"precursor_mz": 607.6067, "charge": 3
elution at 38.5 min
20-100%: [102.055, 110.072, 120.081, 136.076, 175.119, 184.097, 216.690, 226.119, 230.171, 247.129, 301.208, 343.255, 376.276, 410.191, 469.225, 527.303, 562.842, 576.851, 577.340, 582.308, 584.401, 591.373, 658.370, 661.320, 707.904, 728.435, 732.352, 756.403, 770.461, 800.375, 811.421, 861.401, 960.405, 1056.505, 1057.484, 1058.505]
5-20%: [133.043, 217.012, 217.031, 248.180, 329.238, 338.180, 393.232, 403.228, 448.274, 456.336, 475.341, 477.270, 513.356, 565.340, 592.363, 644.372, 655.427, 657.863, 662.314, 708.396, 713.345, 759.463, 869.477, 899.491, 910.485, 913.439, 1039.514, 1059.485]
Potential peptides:
  [TMT6plex]-VC[Carbamidomethyl]GDAEC[Carbamidomethyl]SMLMYR	99%
Elemental formula: C71[13C]4H122N19[15N]O24S4; Calculated mass: 1819.7928 Da; Precursor error: +3.0 ppm; Explained intensity: 30%; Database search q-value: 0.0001; Measured neutral mass: 1819.798 Da
Peak annotations: 175.119 (y1), 136.076 (imm. Y), 230.171 (tag ion), 661.320 (b4), 102.055 (imm. E), 732.352 (b5), 582.308 (y4), 800.375 (y6), 861.401 (b6), 469.225 (y3), 960.405 (y7), 713.345 (y5), 133.043 (imm. C(cam)), 329.238 (b1), 338.180 (y2)
Probable co-eluting peptide: [TMT6plex]-AFFSEVER (2+, m/z 607.32): 403.228 (y3), 448.274 (b2), 811.421 (b5), 910.485 (b6), 913.439 (y7)

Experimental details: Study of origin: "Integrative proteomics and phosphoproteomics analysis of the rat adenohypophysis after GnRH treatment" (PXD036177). The sample material stems from Rattus norvegicus. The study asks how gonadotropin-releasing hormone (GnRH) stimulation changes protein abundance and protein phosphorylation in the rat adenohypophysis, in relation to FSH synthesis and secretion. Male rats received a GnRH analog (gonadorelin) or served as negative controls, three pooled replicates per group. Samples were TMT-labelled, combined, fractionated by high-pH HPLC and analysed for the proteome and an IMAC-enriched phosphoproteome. Conditions of this sample: material: adenohypophysis; multiplexed conditions: negative control and GnRH (gonadorelin) treated. Enzyme used for proteolysis: trypsin. Spectra were acquired by HCD fragmentation; the instrument was Q Exactive HF.